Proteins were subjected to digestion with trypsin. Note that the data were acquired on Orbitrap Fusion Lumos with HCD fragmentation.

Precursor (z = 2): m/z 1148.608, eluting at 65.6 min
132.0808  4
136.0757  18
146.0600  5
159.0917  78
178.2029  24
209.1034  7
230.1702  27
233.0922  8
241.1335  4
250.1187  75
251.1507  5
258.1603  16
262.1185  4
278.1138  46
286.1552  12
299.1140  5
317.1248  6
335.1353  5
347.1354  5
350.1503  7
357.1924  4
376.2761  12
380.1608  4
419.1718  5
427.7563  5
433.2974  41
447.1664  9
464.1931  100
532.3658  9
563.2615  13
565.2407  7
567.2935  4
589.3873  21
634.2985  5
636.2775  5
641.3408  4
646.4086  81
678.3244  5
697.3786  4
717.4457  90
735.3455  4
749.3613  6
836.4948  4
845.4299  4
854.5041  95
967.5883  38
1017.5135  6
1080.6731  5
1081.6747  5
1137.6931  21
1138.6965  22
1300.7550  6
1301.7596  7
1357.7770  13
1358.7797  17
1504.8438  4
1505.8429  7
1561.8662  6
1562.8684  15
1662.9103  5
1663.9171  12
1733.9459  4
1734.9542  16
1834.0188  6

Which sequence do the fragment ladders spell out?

Converting the precursor at m/z 1148.608 (2+) to neutral mass gives 2295.201 Da.

Starting from water plus a proton (19.018), the y series reads from the C-terminus:
y1 376.2761: +357.2583 = K(+229.16)
y2 433.2974: +57.0213 = G
y3 532.3658: +99.0684 = V
y4 589.3873: +57.0215 = G
y5 646.4086: +57.0213 = G
y6 717.4457: +71.0371 = A
y7 854.5041: +137.0584 = H
y8 967.5883: +113.0842 = L/I
y9 1080.6731: +113.0848 = L/I
y10 1137.6931: +57.0200 = G
y11 1300.7550: +163.0619 = Y
y12 1357.7770: +57.0220 = G
y13 1504.8438: +147.0668 = F
y14 1561.8662: +57.0224 = G
y15 1662.9103: +101.0441 = T
y16 1733.9459: +71.0356 = A
Remaining mass between the last y ion and MH+: 562.26 = an unread stretch

b ladder, read from the N-terminal end, beginning with a proton (1.007):
b2 278.1138: +277.1065 = a gap consistent with N + Y
b3 464.1931: +186.0793 = W
b4 563.2615: +99.0684 = V
b5 634.2985: +71.0370 = A
b6 735.3455: +101.0470 = T

Reading, N- to C-terminus: {277.1065}WVATGFGYGLLHAGGVGK[TMT6plex] (unresolved stretches are given as masses). Leu and Ile weigh the same, so both are written L.

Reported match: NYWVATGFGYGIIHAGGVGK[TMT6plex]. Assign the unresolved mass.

277.1065 = NY (calculated 277.106)
Total: 2295.200 Da calculated, 2295.201 Da from the precursor.

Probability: 99%
Fragment matches:
136.0757  imm Y
159.0917  imm W
209.1034  int HA
230.1702  cleaved tag
250.1187  a2
251.1507  int IH
258.1603  int WV-CO
262.1185  int GFG
278.1138  b2
286.1552  int WV
350.1503  int YW
357.1924  int WVA
376.2761  y1
433.2974  y2
447.1664  b3-NH3
464.1931  b3
532.3658  y3
563.2615  b4
589.3873  y4
634.2985  b5
646.4086  y5
717.4457  y6
735.3455  b6
854.5041  y7
967.5883  y8
1080.6731  y9
1081.6747  y9 iso1
1137.6931  y10
1138.6965  y10 iso1
1300.7550  y11
1301.7596  y11 iso1
1357.7770  y12
1358.7797  y12 iso1
1504.8438  y13
1561.8662  y14
1662.9103  y15
1733.9459  y16